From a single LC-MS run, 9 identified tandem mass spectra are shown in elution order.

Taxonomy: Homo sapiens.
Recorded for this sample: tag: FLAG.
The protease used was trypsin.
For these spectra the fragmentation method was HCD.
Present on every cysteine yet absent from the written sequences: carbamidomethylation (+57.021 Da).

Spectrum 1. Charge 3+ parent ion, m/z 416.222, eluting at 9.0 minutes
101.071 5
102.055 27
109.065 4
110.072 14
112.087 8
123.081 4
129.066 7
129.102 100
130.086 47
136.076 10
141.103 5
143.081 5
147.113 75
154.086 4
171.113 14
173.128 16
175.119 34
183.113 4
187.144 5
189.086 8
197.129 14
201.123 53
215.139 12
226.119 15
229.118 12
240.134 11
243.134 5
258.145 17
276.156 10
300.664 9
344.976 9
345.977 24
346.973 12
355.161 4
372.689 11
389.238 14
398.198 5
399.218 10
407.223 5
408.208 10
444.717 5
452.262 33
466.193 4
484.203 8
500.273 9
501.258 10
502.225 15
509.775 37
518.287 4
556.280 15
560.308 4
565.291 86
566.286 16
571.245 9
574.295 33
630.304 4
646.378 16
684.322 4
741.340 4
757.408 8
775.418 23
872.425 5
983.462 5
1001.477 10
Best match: VEDKEKELEK
Posterior probability: 99%
Calculated monoisotopic mass: 1245.6452 Da
Share of listed intensity explained: 62%
Backbone bonds with an ion: 9 of 9
Ion assignments: immonium E (102.055); y1-H2O (129.102); y1-NH3 (130.086); y1 (147.113); a2 (201.123); internal EL-CO (215.139); b2 (229.118); internal EL (243.134); y2-H2O (258.145); y2 (276.156); y3 (389.238); y7^2 (452.262); y4-H2O (500.273); y4-NH3 (501.258); y8^2 (509.775); y4 (518.287); y9-H2O^2 (565.291); y9^2 (574.295); y5 (646.378); y6-H2O (757.408); y6 (775.418)

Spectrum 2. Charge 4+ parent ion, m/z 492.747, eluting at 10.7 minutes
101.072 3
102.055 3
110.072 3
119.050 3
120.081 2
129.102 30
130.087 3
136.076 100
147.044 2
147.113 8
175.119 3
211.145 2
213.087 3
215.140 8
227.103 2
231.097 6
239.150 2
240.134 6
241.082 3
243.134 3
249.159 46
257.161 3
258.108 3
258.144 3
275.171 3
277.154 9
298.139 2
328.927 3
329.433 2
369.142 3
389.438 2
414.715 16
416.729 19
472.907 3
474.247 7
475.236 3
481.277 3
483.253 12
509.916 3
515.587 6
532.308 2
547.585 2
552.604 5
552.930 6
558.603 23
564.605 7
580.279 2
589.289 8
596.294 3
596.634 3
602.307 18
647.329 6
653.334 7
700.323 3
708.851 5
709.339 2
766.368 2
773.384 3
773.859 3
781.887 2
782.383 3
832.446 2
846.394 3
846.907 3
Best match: YLEEQKTEN[Deamidated]GKDKEQK
Posterior probability: 99%
Calculated monoisotopic mass: 1966.9484 Da
Share of listed intensity explained: 70%
Backbone bonds with an ion: 11 of 15
Ion assignments: immonium Q (101.072); immonium E (102.055); y1-H2O (129.102); y1-NH3 (130.087); immonium Y (136.076); y1 (147.113); internal TE-H2O (213.087); internal LE-CO (215.140); internal TE (231.097); internal LE (243.134); a2 (249.159); y2-H2O (257.161); internal EQ (258.108); y2-NH3 (258.144); y2 (275.171); b2 (277.154); y7^2 (416.729); y8^2 (474.247); y4 (532.308); y14^3 (564.605); y10-H2O^2 (580.279); y10^2 (589.289); y15^3 (602.307); y5 (647.329); y11^2 (653.334); y12-NH3^2 (708.851); b6-H2O (773.384); y13^2 (781.887); y13^2 M+1 (782.383); y7 (832.446); y14^2 (846.394)

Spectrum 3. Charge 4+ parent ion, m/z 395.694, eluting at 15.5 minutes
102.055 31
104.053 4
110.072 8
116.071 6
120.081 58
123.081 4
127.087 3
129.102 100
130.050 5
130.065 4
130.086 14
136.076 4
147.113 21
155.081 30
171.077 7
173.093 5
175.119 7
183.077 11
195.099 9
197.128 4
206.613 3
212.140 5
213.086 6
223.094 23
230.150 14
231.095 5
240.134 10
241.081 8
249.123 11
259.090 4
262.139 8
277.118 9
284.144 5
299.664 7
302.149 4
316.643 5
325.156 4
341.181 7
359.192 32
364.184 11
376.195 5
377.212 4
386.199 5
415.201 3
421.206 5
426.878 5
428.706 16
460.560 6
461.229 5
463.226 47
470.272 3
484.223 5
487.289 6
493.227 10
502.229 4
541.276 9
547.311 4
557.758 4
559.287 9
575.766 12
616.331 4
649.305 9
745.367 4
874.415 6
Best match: EATKFEEEEKPDK
Posterior probability: 99%
Calculated monoisotopic mass: 1578.7413 Da
Share of listed intensity explained: 63%
Backbone bonds with an ion: 11 of 12
Ion assignments: a1 (102.055); immonium F (120.081); y1-H2O (129.102); y1-NH3 (130.086); y1 (147.113); a2 (173.093); b2-H2O (183.077); b4-H2O^2 (206.613); internal TK-H2O (212.140); internal PD (213.086); internal TK (230.150); internal EE-H2O (241.081); internal FE-CO (249.123); internal EE (259.090); y2 (262.139); internal FE (277.118); y5-H2O^2 (299.664); y3-H2O (341.181); y3 (359.192); y6-H2O^2 (364.184); y10^3 (426.878); y7-H2O^2 (428.706); y11^3 (460.560); y4 (487.289); y8-H2O^2 (493.227); y8^2 (502.229); b5-H2O (559.287); y9^2 (575.766); y5 (616.331); y6 (745.367); y7 (874.415)

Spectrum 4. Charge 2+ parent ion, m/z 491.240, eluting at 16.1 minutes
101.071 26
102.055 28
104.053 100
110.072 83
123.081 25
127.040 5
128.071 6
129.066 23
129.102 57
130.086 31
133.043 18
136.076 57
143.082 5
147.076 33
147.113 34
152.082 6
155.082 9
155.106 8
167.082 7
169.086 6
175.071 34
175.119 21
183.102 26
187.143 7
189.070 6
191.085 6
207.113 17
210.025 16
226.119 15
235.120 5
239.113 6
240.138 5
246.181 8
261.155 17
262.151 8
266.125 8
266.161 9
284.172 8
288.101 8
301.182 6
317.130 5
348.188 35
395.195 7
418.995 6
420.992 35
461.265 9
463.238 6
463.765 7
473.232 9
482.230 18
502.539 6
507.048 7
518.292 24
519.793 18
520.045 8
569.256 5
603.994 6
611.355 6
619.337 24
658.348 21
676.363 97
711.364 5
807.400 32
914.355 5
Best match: SSMGTGLSGGK
Posterior probability: 99%
Calculated monoisotopic mass: 980.4597 Da
Share of listed intensity explained: 49%
Backbone bonds with an ion: 8 of 10
Ion assignments: immonium M (104.053); y1-H2O (129.102); y1-NH3 (130.086); a2 (147.076); y1 (147.113); b2 (175.071); internal MG (189.070); y3 (261.155); b3-H2O (288.101); y4 (348.188); y9-H2O^2 (395.195); y5 (461.265); precursor-H2O^2 (482.230); y6 (518.292); y7 (619.337); y8-H2O (658.348); y8 (676.363); y9 (807.400)

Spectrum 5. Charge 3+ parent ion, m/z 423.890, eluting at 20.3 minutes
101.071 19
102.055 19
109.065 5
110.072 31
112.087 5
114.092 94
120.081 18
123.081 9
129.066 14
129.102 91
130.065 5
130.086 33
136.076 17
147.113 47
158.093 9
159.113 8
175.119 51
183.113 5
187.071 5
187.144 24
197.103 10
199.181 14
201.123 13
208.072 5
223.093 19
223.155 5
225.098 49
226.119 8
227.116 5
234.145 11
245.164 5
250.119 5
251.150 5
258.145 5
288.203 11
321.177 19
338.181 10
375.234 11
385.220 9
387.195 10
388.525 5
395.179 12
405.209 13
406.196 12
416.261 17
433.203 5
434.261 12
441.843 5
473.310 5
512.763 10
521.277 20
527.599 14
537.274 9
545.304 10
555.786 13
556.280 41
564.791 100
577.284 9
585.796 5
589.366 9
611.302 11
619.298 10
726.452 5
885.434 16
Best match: [Acetyl]-VSRPENEQLR
Posterior probability: 99%
Calculated monoisotopic mass: 1268.6473 Da
Share of listed intensity explained: 43%
Backbone bonds with an ion: 7 of 9
Ion assignments: immonium Q (101.071); immonium E (102.055); immonium R-NH3 (112.087); a1 (114.092); y1-NH3 (158.093); y1 (175.119); a2 (201.123); y2 (288.203); y5-H2O^2 (321.177); b3 (385.220); y3 (416.261); y8-NH3^2 (512.763); y8^2 (521.277); y4 (545.304); y9-H2O^2 (555.786); y9-NH3^2 (556.280); y9^2 (564.791); y7 (885.434)

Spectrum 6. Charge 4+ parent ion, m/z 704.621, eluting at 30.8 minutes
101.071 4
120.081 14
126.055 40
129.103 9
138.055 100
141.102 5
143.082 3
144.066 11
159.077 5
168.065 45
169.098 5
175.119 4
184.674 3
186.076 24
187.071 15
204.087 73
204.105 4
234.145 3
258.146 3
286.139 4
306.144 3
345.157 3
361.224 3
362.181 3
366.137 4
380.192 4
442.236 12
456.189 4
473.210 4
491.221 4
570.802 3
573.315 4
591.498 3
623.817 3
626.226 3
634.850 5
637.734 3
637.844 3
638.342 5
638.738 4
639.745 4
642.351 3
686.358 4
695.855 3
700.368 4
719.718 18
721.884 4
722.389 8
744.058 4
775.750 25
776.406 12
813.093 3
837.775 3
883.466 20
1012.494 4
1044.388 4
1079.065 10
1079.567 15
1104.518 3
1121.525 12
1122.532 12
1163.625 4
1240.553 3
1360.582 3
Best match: FGTGQPAPTAPRPPGDKKEPAAAPDSVR
Posterior probability: 90%
Calculated monoisotopic mass: 2814.4413 Da
Share of listed intensity explained: 24%
Backbone bonds with an ion: 9 of 27
Ion assignments: immonium Q (101.071); immonium F (120.081); y1 (175.119); b3 (306.144); b4-H2O (345.157); y3 (361.224); y9^2 (442.236); b5-H2O (473.210); b5 (491.221); y11^2 (570.802); y12^2 (634.850); precursor-NH3^4 (700.368); y21^3 (719.718); y23^3 (775.750); y9 (883.466); y10 (1012.494); y21^2 (1079.065); y21^2 M+1 (1079.567)

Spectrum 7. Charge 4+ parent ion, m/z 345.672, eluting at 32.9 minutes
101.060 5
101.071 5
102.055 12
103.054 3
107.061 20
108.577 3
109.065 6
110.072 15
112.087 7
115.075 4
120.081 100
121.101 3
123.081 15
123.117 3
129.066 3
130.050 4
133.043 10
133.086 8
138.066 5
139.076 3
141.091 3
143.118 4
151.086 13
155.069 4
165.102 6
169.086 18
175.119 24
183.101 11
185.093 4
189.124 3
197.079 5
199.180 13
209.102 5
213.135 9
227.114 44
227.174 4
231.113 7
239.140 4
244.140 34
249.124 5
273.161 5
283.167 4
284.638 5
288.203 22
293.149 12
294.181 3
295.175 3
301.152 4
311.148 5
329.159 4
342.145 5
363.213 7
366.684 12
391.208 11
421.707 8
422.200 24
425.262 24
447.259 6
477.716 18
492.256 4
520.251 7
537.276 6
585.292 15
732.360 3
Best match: SRFEQFCHLR
Posterior probability: 99%
Calculated monoisotopic mass: 1378.6564 Da
Share of listed intensity explained: 60%
Backbone bonds with an ion: 8 of 9
Ion assignments: immonium Q (101.071); immonium E (102.055); immonium H (110.072); immonium R-NH3 (112.087); immonium F (120.081); immonium C(cam) (133.043); y1 (175.119); y3^2 (213.135); b2-NH3 (227.114); b2 (244.140); y4-NH3^2 (284.638); y2 (288.203); y4^2 (293.149); a3 (363.213); y5^2 (366.684); b3 (391.208); y6-NH3^2 (422.200); y3 (425.262); a4 (492.256); b4 (520.251); y4 (585.292); y5 (732.360)

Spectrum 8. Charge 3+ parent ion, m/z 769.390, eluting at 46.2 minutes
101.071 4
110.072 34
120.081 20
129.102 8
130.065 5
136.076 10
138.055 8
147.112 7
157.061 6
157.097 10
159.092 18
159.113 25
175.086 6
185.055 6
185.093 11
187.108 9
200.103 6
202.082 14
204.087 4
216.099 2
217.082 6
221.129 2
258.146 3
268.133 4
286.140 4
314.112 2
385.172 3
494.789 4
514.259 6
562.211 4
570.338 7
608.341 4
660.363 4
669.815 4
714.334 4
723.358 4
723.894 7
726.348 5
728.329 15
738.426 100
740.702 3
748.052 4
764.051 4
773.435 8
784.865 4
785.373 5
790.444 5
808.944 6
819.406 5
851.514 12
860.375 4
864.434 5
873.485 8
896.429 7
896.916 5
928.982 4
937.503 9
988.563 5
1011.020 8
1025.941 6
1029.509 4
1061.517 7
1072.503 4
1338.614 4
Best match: SPTM[Oxidation]EQAVQTASAHLPAPAAVGR
Posterior probability: 99%
Calculated monoisotopic mass: 2305.1485 Da
Share of listed intensity explained: 52%
Backbone bonds with an ion: 11 of 22
Ion assignments: immonium Q (101.071); immonium H (110.072); a2 (157.097); b2 (185.093); internal QA (200.103); a3 (258.146); b3-H2O (268.133); b3 (286.140); y10^2 (494.789); b5 (562.211); y6 (570.338); y15^2 (723.894); b14^2 (728.329); y8 (738.426); y16^2 (773.435); b15^2 (784.865); b15^2 M+1 (785.373); y17^2 (808.944); y9 (851.514); b8 (860.375); y19-NH3^2 (928.982); y19^2 (937.503); y10 (988.563); y20^2 (1011.020); b21-NH3^2 (1029.509)

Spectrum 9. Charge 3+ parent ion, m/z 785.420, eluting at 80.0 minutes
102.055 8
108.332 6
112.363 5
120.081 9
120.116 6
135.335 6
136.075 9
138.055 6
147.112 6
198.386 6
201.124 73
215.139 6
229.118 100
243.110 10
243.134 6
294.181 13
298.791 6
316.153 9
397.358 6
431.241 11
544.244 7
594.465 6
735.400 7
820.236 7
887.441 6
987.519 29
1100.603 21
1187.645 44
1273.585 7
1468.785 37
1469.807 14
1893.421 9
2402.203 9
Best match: VELSDVQNPAISITENVLHFK as its M+1 isotope
Posterior probability: 90%
Calculated monoisotopic mass: 2352.2325 Da
Share of listed intensity explained: 68%
Backbone bonds with an ion: 7 of 20
Ion assignments: immonium E (102.055); immonium F (120.081); y1 (147.112); a2 (201.124); internal IT (215.139); b2 (229.118); internal QN (243.110); internal EL (243.134); y2 (294.181); internal LSD (316.153); y3 (431.241); y8 (987.519); y9 (1100.603); y10 (1187.645)